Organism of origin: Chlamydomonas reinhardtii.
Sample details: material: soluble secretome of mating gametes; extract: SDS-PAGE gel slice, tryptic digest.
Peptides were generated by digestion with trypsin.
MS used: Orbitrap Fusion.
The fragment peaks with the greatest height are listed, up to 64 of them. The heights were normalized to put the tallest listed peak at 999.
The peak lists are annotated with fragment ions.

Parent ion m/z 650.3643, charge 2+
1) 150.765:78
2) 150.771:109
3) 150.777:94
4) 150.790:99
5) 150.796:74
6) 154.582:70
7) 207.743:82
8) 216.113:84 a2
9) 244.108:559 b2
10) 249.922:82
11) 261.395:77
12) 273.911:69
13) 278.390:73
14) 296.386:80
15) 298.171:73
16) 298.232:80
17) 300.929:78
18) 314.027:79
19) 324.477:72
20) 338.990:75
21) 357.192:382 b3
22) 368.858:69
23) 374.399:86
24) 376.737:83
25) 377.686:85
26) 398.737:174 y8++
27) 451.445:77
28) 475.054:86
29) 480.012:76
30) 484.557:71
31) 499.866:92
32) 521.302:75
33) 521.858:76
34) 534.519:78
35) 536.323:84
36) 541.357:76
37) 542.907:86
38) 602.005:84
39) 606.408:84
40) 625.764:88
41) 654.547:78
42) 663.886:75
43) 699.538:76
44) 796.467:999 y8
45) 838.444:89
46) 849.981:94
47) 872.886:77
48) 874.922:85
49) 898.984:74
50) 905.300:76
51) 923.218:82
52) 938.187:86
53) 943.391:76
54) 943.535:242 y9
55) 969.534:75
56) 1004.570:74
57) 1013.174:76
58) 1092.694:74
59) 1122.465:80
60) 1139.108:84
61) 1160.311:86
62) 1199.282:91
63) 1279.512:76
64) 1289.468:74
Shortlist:
1) GWLFPALSGPVR, 0.90
Elemental formula: C63H94N16O14 | Calculated monoisotopic mass: 1298.7135 Da | Bond coverage: 3 of 11 | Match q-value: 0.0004 | Neutral mass: 1298.714 Da